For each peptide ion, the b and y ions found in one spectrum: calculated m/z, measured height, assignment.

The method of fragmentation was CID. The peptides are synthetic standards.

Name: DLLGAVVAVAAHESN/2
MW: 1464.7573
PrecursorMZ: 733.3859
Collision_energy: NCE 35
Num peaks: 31
220.093 1 y2
229.118 2 b2
342.202 4 b3
349.135 4 y3
399.224 3 b4
449.225 1 y9^2
470.261 16 b5
486.194 24 y4
534.278 1 y11^2
557.231 30 y5
559.322 10 b12^2
569.329 28 b6
619.330 4 y13^2
623.843 27 b13^2
628.269 44 y6
667.359 100 b14^2
668.398 39 b7
727.337 2 y7
739.435 19 b8
798.374 25 y8
838.503 74 b9
897.442 26 y9
909.540 60 b10
980.578 47 b11
996.511 13 y10
1067.548 2 y11
1117.636 28 b12
1124.569 7 y12
1237.654 2 y13
1246.679 11 b13
1333.711 11 b14

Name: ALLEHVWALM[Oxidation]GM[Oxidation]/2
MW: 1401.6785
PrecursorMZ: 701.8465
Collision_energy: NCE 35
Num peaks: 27
223.075 12 y2
298.213 1 b3
332.195 2 b6^2
370.110 52 y3
425.235 1 b7^2
427.255 1 b4
483.194 37 y4
488.723 1 y8^2
517.295 1 b9^2
553.244 1 y9^2
554.231 58 y5
564.314 4 b5
590.813 3 b10^2
609.786 10 y10^2
619.324 5 b11^2
663.382 19 b6
666.328 1 y11^2
740.311 15 y6
839.379 4 y7
849.462 75 b7
920.499 57 b8
976.438 4 y8
1033.583 100 b9
1105.480 4 y9
1180.618 56 b10
1218.565 2 y10
1237.640 10 b11

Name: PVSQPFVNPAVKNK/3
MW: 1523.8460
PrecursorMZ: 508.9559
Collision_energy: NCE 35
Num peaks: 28
147.113 1 y1
195.129 1 y3^2
197.128 9 b2
261.156 2 y2
280.182 1 y5^2
284.160 3 b3
328.708 33 y6^2
385.730 9 y7^2
389.251 2 y3
412.219 16 b4
435.264 6 y8^2
488.319 11 y4
509.272 1 b5
557.324 41 y10^2
559.356 7 y5
621.354 2 y11^2
656.340 38 b6
656.409 38 y6
664.870 100 y12^2
714.404 15 y13^2
755.409 8 b7
770.452 11 y7
869.452 9 b8
869.520 9 y8
1016.589 1 y9
1037.542 1 b10
1113.641 3 y10
1136.610 1 b11

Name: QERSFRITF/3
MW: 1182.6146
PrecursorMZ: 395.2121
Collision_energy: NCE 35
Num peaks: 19
166.086 17 y1
207.608 1 b3^2
251.124 1 b4^2
258.108 1 b2
267.134 4 y2
342.197 1 y5^2
380.218 4 y3
402.709 1 b6^2
414.210 1 b3
459.251 2 b7^2
463.764 5 y7^2
501.242 100 b4
509.775 16 b8^2
528.285 5 y8^2
536.319 3 y4
648.310 1 b5
683.388 1 y5
770.420 1 y6
804.411 1 b6

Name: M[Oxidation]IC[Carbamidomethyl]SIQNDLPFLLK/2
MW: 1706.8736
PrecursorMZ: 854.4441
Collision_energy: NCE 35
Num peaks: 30
260.197 4 y2
261.127 4 b2
373.281 6 y3
421.157 20 b3
423.260 1 y7^2
480.282 1 y8^2
508.189 5 b4
520.349 3 y4
544.311 1 y9^2
600.853 1 y10^2
617.402 100 y5
621.273 8 b5
644.369 1 y11^2
724.384 24 y12^2
730.486 18 y6
749.332 8 b6
845.513 25 y7
863.375 1 b7
959.556 33 y8
978.402 12 b8
1087.615 62 y9
1091.486 39 b9
1188.539 2 b10
1200.699 13 y10
1287.731 28 y11
1335.607 8 b11
1447.761 24 y12
1448.691 23 b12
1560.845 1 y13
1561.775 13 b13

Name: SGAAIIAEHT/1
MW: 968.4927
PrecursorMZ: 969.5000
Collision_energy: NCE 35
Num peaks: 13
287.135 1 b4
386.167 4 y3
400.219 8 b5
457.204 16 y4
513.303 8 b6
570.288 15 y5
584.340 8 b7
683.372 6 y6
713.383 27 b8
754.409 5 y7
825.446 3 y8
850.442 100 b9
882.468 1 y9

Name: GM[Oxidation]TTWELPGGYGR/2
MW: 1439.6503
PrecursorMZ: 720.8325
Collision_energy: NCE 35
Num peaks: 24
205.064 1 b2
232.140 2 y2
306.112 2 b3
395.204 2 y3
407.159 2 b4
424.717 1 y8^2
452.225 2 y4
509.247 7 y5
517.756 1 y9^2
568.280 1 y10^2
593.239 3 b5
606.299 100 y6
618.804 2 y11^2
692.322 1 y12^2
835.365 32 b7
848.426 25 y8
932.418 2 b8
989.440 1 b9
1034.505 18 y9
1046.461 2 b10
1135.553 5 y10
1209.525 5 b11
1236.601 5 y11
1266.546 1 b12

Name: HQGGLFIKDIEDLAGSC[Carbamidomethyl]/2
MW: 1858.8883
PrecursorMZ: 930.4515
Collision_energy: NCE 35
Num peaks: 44
266.081 7 y2
266.125 7 b2
323.102 12 y3
323.146 12 b3
380.168 3 b4
394.139 16 y4
441.253 1 b8^2
493.252 20 b5
507.223 22 y5
554.253 2 y10^2
555.309 6 b10^2
610.795 3 y11^2
619.830 5 b11^2
622.250 16 y6
640.320 35 b6
677.344 13 b12^2
684.329 4 y12^2
733.886 30 b13^2
751.293 18 y7
753.404 84 b7
769.382 100 y14^2
769.404 100 b14^2
797.893 47 y15^2
797.915 47 b15^2
841.431 100 b16^2
861.922 12 y16^2
864.377 39 y8
881.499 27 b8
979.404 12 y9
996.526 27 b9
1107.499 33 y10
1109.610 38 b10
1220.583 17 y11
1238.653 34 b11
1353.680 45 b12
1367.651 15 y12
1466.764 50 b13
1480.735 2 y13
1537.757 27 y14
1537.801 27 b14
1594.778 40 y15
1594.822 40 b15
1681.854 2 b16
1722.837 1 y16

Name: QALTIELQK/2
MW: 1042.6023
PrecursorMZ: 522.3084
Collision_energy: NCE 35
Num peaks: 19
147.113 1 y1
200.103 10 b2
259.153 1 y4^2
275.171 9 y2
313.187 17 b3
366.219 10 y6^2
388.255 24 y3
414.235 9 b4
422.761 22 y7^2
458.279 1 y8^2
517.298 35 y4
527.319 1 b5
630.382 100 y5
656.361 2 b6
731.430 79 y6
769.445 2 b7
844.514 43 y7
897.504 4 b8
915.551 3 y8

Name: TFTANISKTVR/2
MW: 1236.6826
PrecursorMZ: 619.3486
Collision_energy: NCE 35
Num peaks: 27
175.119 1 y1
249.123 11 b2
274.187 5 y2
295.685 1 y5^2
350.171 4 b3
352.227 2 y6^2
375.235 15 y3
409.248 7 y7^2
421.208 2 b4
432.235 1 b8^2
444.767 14 y8^2
495.291 100 y9^2
503.330 12 y4
532.293 2 b10^2
535.251 4 b5
568.825 12 y10^2
590.362 59 y5
648.335 9 b6
703.446 23 y6
735.367 4 b7
817.489 40 y7
863.462 2 b8
888.526 31 y8
964.510 3 b9
989.574 49 y9
1063.578 5 b10
1136.642 1 y10